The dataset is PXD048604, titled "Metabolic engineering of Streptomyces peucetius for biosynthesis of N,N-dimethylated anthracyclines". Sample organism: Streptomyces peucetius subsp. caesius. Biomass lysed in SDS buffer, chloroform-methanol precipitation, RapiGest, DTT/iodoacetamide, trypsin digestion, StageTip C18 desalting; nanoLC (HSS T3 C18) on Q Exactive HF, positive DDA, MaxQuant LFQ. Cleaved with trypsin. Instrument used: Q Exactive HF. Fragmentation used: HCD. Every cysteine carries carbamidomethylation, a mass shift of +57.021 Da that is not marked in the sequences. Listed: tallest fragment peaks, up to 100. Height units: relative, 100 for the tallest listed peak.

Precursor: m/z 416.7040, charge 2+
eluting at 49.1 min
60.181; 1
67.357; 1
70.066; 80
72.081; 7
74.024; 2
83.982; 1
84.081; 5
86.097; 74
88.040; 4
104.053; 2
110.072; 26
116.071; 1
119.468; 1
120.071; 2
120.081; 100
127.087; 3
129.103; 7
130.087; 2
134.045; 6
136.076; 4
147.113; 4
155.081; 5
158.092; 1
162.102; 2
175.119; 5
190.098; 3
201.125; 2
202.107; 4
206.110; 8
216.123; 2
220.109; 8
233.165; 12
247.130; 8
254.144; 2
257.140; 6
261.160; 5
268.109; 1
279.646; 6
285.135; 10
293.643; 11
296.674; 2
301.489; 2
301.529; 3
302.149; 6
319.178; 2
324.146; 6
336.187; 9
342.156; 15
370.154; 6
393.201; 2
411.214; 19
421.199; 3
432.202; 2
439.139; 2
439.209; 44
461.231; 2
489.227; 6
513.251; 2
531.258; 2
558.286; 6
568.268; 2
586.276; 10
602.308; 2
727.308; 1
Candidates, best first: {"PGFHFLD": "80%", "none of these": "20%"}
Precursor neutral mass: 831.393 Da
Explained peaks: Imm-P (70.07); Imm-L/I (86.10); Imm-D (88.04); Imm-H (110.07); Imm-F (120.08); a2 (127.09); y1 (134.05); b2 (155.08); b4 2+ (220.11); int. FL-CO (233.17); y2 (247.13); int. FH-CO (257.14); int. FL (261.16); int. FH (285.14); b5 2+ (293.64); b3 (302.15); int. GFH (342.16); a4 (411.21); b4-H2O (421.20); int. FHF (432.20); b4 (439.21); int. GFHF (489.23); y4-H2O (513.25); y4 (531.26); a5 (558.29); b5-H2O (568.27); b5 (586.28)